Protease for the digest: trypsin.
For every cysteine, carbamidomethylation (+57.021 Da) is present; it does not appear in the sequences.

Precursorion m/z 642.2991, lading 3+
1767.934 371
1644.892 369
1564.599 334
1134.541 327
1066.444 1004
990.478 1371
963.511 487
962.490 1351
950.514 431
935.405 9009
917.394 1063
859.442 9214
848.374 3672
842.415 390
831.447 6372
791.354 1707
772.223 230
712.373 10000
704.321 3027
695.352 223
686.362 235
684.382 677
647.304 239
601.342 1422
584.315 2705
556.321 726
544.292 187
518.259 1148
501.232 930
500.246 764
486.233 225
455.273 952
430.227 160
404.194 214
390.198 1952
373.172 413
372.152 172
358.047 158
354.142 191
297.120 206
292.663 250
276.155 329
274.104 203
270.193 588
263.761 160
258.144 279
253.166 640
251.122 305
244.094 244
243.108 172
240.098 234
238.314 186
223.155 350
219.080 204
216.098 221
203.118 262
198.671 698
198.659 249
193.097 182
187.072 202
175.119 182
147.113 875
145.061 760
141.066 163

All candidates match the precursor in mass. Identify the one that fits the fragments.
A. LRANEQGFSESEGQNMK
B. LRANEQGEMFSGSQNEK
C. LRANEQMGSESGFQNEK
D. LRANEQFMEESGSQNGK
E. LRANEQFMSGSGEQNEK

LRANEQFMSGSGEQNEK (E).

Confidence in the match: near certain
Peak annotations:
147.113,y1
276.155,y2
390.198,y3
518.259,y4
647.304,y5
704.321,y6
791.354,y7
848.374,y8
935.405,y9
1066.444,y10
270.193,b2
455.273,b4
584.315,b5
292.663,b5²⁺
712.373,b6
859.442,b7
430.227,b7²⁺
990.478,b8
1134.541,b10
258.144,y2-H2O
373.172,y3-NH3
500.246,y4-H2O
501.232,y4-NH3
251.122,y4-NH3²⁺
917.394,y9-H2O
253.166,b2-NH3
695.352,b6-NH3
842.415,b7-NH3
556.321,a5
684.382,a6
831.447,a7
962.490,a8
145.061,SG internal
187.072,GE internal
216.098,NE-CO internal
219.080,MS internal
243.108,QN internal
244.094,NE internal
274.104,SGE internal
354.142,NEQ-H2O internal
372.152,NEQ internal